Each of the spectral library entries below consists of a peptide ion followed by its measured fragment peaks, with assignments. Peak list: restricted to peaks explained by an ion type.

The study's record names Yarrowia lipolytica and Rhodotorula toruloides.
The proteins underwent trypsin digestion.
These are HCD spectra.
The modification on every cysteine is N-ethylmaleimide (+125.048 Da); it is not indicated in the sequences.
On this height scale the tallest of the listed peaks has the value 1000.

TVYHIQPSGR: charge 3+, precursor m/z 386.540
110.070 256 imm(H)
136.075 88 imm(Y)
158.092 53 y1-NH3
173.127 1000 a2
175.118 126 y1
201.122 109 b2
208.615 42 y4(2+)
223.154 112 int(HI-CO)
251.149 110 int(HI)
273.134 173 int(YH-CO)
301.129 705 int(YH)
319.172 101 y3
389.203 77 y7-NH3(2+)
397.716 397 y7(2+)
399.198 96 y4-NH3
400.197 102 int(VYH)
414.213 218 int(YHI)
416.225 654 y4
470.734 42 y8-NH3(2+)
479.248 161 y8(2+)
501.245 48 b4
526.273 76 y5-H2O
527.257 194 y5-NH3
542.270 61 int(YHIQ)
544.283 353 y5
657.367 812 y6
794.426 89 y7
P(correct): 99%

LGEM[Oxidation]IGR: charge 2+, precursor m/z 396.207
143.118 88 a2
171.113 167 b2
175.119 87 y1
187.072 54 int(GE)
232.141 227 y2
300.155 42 b3
345.225 179 y3
364.209 55 parent-CH4SO(2+)
428.260 209 y4-CH4SO
492.261 214 y4
557.305 195 y5-CH4SO
614.326 886 y6-CH4SO
621.302 194 y5
660.313 81 y6-H2O
678.324 1000 y6
P(correct): 99%

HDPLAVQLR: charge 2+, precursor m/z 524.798
110.071 151 imm(H)
175.118 19 y1
225.098 16 a2
235.082 25 b2-H2O
253.092 688 b2
398.755 23 y7(2+)
515.329 20 y4
515.790 18 parent-H2O(2+)
586.366 38 y5
699.449 19 y6
779.476 14 y7-NH3
796.501 1000 y7
911.527 161 y8
P(correct): 99%

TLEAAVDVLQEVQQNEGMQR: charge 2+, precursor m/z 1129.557
175.118 179 y1
187.142 241 a2
215.137 305 b2
303.177 222 y2
344.180 299 b3
415.221 329 b4
468.244 436 b5-H2O
486.254 499 b5
491.239 593 y4
567.313 200 b6-H2O
585.320 293 b6
620.283 222 y5
682.337 347 b7-H2O
700.353 437 b7
734.323 676 y6
799.416 331 b8
862.378 564 y7
912.502 216 b9
973.419 237 y8-NH3
990.440 1000 y8
1089.512 682 y9
1169.602 224 b11
1170.608 284 b11 13C
1218.554 721 y10
1219.555 856 y10 13C
1329.584 283 y11-NH3
1330.594 299 y11-NH3 13C
1346.611 979 y11
1459.696 763 y12
1558.735 192 y13
1673.779 456 y14
P(correct): 99%

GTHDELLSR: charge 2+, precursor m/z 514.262
110.071 160 imm(H)
131.081 30 a2
159.075 16 b2
175.118 52 y1
245.124 21 y2-NH3
253.092 55 int(HD)
262.150 46 y2
278.124 38 b3-H2O
296.135 80 b3
375.235 60 y3
382.137 14 int(HDE)
411.161 55 b4
426.221 40 y7-H2O(2+)
435.227 1000 y7(2+)
485.751 104 y8(2+)
488.318 92 y4
505.256 217 parent-H2O(2+)
540.204 40 b5
599.351 18 y5-H2O
617.361 179 y5
653.287 25 b6
714.376 15 y6-H2O
732.387 494 y6
766.367 23 b7
869.446 108 y7
P(correct): 99%